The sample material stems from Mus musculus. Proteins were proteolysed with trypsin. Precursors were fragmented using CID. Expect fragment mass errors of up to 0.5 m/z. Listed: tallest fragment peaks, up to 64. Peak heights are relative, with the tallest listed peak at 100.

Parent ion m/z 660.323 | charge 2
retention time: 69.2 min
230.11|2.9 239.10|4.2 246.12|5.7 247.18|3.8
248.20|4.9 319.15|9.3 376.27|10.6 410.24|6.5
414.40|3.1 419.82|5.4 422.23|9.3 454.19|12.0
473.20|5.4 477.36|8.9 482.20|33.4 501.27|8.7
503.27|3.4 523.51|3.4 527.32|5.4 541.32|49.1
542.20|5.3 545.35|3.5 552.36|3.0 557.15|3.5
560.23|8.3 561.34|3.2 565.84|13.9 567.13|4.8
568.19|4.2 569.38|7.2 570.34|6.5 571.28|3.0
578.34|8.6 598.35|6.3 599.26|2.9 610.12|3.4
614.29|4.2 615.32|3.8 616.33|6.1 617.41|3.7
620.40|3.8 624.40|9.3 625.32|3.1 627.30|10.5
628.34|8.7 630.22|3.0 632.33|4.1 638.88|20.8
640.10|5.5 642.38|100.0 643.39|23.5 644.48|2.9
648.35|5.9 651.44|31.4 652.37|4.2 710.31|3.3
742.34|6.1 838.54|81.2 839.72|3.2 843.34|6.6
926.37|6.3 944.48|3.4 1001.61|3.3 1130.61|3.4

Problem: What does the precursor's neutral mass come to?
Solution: Mass (neutral) 1318.631 Da, computed as (m/z − 1.00728) × 2.

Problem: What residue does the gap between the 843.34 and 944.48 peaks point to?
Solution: Observed 101.14, residue mass 101.05, matched to threonine (T).

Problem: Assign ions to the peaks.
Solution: y1 (376.27), y2 (477.36), y3 (578.34), y5 (838.54), y5^2 (419.82), y6 (1001.61), y6^2 (501.27), y7 (1130.61), y7^2 (565.84), b2 (319.15), b3 (482.20), b5 (742.34), b6 (843.34), b7 (944.48), b7-18 (926.37), a3 (454.19), p-18^2 (651.44), y5+i (839.72)

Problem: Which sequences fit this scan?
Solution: (ac)-M(ox)EYPYTTK(tmt) 0.99

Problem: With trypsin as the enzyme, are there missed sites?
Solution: It has none.

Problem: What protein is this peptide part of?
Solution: Protein ABHD1 (Abhd1, Q9QZC8), residues 1 to 8.

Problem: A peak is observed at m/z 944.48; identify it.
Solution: m/z 944.48 corresponds to b7, i.e. the first 7 residues (MEYPYTT), charge 1+.